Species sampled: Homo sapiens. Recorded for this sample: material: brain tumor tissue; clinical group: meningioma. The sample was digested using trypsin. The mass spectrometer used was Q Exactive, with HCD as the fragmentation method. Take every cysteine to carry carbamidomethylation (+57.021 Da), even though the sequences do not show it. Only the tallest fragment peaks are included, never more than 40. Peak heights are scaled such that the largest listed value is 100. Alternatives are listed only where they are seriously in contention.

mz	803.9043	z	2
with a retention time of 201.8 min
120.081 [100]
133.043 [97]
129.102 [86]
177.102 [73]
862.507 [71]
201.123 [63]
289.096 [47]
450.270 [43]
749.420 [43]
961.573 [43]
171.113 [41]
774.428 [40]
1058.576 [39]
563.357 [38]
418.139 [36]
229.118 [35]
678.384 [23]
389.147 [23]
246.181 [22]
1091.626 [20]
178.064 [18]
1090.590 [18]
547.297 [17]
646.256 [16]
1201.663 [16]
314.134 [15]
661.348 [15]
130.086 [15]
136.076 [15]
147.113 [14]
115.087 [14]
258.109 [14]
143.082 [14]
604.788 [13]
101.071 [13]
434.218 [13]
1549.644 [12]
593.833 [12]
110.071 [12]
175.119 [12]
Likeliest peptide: DLCQEVLADIGFVK
P(correct): 90%
Runners-up: -
Formula: C71H115N17O23S
Calculated monoisotopic mass: 1605.8072 Da
Bond coverage: 10 of 13
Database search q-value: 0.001
Precursor neutral mass: 1605.794 Da
Termini: one end was not made by the enzyme
Order not fixed by the main ion series: D1-L2, Q4-E5, G11-F12
Peak identities: 101.071 = immonium Q | 120.081 = immonium F | 129.102 = y1-H2O+ | 130.086 = y1-NH3+ | 133.043 = immonium C(cam) | 147.113 = y1+ | 171.113 = int(IG) | 201.123 = a2+ | 229.118 = b2+ | 246.181 = y2+ | 258.109 = int(QE) | 289.096 = int(CQ) | 389.147 = b3+ | 418.139 = int(CQE) | 450.270 = y4+ | 563.357 = y5+ | 646.256 = b5+ | 661.348 = y6-NH3+ | 678.384 = y6+ | 749.420 = y7+ | 862.507 = y8+ | 961.573 = y9+ | 1201.663 = y11-NH3+